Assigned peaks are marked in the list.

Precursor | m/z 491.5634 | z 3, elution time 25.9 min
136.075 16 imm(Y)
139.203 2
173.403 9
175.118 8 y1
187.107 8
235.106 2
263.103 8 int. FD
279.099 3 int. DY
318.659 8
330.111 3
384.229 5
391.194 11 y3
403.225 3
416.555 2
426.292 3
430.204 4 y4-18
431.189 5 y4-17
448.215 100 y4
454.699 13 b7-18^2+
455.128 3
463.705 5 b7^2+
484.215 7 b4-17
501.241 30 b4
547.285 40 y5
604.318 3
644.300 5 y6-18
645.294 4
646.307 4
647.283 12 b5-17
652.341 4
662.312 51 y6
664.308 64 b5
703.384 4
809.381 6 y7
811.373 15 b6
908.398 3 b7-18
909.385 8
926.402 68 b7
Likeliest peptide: QRTDYFDVGSER - 0.99
Chemical formula: C62H93N19O23 | Theoretical neutral mass: 1471.6692 Da | Mass error: -0.5 ppm | Share of listed intensity explained: 86% | Cleavages seen: 7 of 11 | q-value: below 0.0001 | Protein: Uncharacterized protein (FEAC_03810, A0A0D8FXK9) | Location: 72-83 | Residues the ladder does not order: Q1-D4, S10-E11

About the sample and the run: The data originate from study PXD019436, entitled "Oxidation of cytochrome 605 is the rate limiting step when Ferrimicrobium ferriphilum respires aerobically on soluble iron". The biological material was derived from Ferrimicrobium acidiphilum DSM 19497. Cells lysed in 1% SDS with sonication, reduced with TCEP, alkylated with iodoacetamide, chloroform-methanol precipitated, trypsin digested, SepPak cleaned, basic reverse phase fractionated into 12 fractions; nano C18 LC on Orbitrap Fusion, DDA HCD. Conditions of this sample: strain: DSM 19497; material: cells. Peptides were produced with trypsin as the protease. Data were collected with HCD fragmentation on Orbitrap Fusion.